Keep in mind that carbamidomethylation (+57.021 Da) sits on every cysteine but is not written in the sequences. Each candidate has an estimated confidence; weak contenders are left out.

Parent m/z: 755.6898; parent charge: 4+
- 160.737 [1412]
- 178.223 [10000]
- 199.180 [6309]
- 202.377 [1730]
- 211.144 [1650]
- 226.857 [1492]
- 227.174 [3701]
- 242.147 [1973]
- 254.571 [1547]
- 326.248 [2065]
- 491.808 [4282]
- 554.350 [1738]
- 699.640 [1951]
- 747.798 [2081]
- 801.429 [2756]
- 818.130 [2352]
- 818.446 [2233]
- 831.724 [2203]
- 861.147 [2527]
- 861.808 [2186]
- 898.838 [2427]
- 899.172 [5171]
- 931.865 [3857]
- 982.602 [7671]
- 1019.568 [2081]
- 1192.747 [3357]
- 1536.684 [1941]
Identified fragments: y8 (982.602), y8++ (491.808), y10 (1192.747), y19+++ (818.130), y20+++ (861.147), y21+++ (898.838), y22+++ (931.865), b2 (227.174), b3 (326.248), b16++ (1019.568), a2 (199.180), internal-PI (211.144), y21+++ 13C (899.172)
Top hit: LIVIEEK(gg)DVVYKHFPIPLINRLEK [45%]; else LIVIEEKDVVYK(gg)HFPIPLINRLEK [40%]
Too few site-determining ions to place the modification firmly.
Neutral mass: 3018.730 Da

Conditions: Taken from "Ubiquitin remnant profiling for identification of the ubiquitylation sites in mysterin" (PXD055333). The analysed material came from Homo sapiens. Peptides were produced with trypsin as the protease. Measured on Orbitrap Fusion Lumos (HCD).